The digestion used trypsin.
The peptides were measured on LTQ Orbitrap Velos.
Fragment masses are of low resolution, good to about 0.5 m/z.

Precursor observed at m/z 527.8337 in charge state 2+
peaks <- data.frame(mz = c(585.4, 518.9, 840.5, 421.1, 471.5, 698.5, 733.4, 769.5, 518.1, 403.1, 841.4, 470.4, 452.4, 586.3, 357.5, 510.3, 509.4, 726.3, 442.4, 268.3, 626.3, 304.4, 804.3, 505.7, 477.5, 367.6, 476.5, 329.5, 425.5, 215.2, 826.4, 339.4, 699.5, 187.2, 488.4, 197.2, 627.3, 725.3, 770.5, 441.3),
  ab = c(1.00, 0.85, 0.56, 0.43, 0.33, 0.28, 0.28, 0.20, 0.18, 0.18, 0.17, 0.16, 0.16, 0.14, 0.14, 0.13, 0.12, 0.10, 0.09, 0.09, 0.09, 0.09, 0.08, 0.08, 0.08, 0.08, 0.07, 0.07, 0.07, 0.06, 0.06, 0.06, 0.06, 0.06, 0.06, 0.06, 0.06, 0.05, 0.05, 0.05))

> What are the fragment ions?
488.4 y5 | 585.4 y6 | 698.5 y7 | 769.5 y8 | 840.5 y9 | 421.1 y9^2 | 471.5 y10^2 | 215.2 b2 | 470.4 b5 | 197.2 b2-H2O | 187.2 a2 | 518.9 parent-H2O^2 | 586.3 y6+i | 699.5 y7+i | 770.5 y8+i | 841.4 y9+i

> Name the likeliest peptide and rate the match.
LTAALPVGGKK (near certain)

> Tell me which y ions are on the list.
y5, y6, y7, y8, y9 and y10.

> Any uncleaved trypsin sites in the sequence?
1 missed: after K10.

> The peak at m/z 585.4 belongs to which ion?
The peak at m/z 585.4 belongs to y6, i.e. the last 6 residues (PVGGKK), charge 1+.